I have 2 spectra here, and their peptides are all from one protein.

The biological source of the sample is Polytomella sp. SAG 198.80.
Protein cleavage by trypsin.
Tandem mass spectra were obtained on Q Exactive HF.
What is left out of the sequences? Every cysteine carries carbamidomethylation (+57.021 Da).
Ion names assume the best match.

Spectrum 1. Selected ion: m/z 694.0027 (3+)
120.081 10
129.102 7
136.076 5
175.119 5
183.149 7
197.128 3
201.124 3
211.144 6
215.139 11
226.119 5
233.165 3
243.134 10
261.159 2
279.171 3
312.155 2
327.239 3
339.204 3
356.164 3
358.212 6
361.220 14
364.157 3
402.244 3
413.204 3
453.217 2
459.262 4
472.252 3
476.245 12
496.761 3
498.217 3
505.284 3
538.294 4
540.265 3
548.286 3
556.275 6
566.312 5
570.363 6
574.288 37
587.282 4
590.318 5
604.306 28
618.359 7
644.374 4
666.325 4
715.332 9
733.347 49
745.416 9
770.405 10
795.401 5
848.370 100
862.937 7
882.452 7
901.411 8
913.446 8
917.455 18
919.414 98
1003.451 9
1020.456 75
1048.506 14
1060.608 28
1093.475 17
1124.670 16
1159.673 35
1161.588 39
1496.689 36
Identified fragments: y1 +R (175.119), y3 +SV (361.220), y4 +D (476.245), y5 +Q (604.306), y6 +E (733.347), y7 +D (848.370), y8 +A (919.414), y9 +T (1020.456), y13 (1496.689), b2 +EL (243.134), b10 (1161.588), y5-NH3 (587.282), y6-H2O (715.332), y8-H2O (901.411), b3-H2O (356.164), b4-H2O (453.217), a2 (215.139), int(PL-CO) (183.149), int(PL) (211.144), int(LF-CO) (233.165), int(LF) (261.159), int(PLF) (358.212), int(PLFT) (459.262), int(PLFTD) (574.288), imm(F) (120.081)
Sequences that fit:
1. ELMPLFTDLTADEQDSVR - near certain, 99%

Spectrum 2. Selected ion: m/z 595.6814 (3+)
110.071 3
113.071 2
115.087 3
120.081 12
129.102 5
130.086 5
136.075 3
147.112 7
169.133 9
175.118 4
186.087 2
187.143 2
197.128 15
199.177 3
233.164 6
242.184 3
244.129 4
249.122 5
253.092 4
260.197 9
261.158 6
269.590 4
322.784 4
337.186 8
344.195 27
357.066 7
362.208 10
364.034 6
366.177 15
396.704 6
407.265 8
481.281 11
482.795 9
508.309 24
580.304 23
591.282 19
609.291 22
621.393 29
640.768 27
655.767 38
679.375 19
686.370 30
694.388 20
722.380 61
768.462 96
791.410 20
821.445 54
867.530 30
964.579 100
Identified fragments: y1 +K (147.112), y2 +L (260.197), y3 +F (407.265), y4 +T (508.309), y5 +L (621.393), y6 +F (768.462), y7 +V (867.530), y8 +P (964.579), y8^2 (482.795), b3 +AAT (244.129), b6 +IDH (609.291), b7 +L (722.380), b8 +V (821.445), y1-H2O (129.102), y1-NH3 (130.086), y2-H2O (242.184), b6-H2O (591.282), a2 (115.087), a7 (694.388), int(VP-CO) (169.133), int(VP) (197.128), int(FL-CO) (233.164), int(TF) (249.122), int(DH) (253.092), int(FL) (261.158), int(PVF) (344.195), int(FLT) (362.208), int(IDH) (366.177), imm(H) (110.071), imm(F) (120.081)
Sequences that fit:
1. AATIDHLVPVFLTFLK - near certain, 99%

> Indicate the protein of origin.
TOG domain-containing protein (PPAR00522_LOCUS3830, A0A7S0Y9B7, Polytomella parva).

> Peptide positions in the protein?
ELMPLFTDLTADEQDSVR (205-222), AATIDHLVPVFLTFLK (356-371).

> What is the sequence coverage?
Sequence coverage is 6% (34 of 593 residues).